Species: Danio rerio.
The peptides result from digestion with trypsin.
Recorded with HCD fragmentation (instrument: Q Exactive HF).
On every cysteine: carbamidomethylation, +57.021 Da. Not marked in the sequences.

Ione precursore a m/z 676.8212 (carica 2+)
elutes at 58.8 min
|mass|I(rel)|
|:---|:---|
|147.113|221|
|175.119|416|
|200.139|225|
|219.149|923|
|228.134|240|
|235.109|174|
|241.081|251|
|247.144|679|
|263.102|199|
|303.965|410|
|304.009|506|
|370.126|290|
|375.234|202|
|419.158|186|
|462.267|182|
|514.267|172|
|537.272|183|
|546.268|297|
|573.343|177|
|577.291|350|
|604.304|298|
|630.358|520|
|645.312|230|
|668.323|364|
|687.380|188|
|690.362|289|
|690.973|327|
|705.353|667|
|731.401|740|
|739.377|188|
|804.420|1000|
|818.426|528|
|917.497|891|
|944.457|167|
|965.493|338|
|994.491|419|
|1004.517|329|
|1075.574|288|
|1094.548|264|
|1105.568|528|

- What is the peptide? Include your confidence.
  EEEFLTNDLSR
Estimated probability: 99%
Could also be: -

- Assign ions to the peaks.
  175.119 y1 | 375.234 y3 | 604.304 y5 | 705.353 y6 | 818.426 y7 | 965.493 y8 | 1094.548 y9 | 241.081 b2-H2O | 370.126 b3-H2O
Apparently also in the isolation window: YDGTINLDSVTR/2 at m/z 677.34, with 462.267 y4 | 577.291 y5 | 804.420 y7 | 1075.574 y10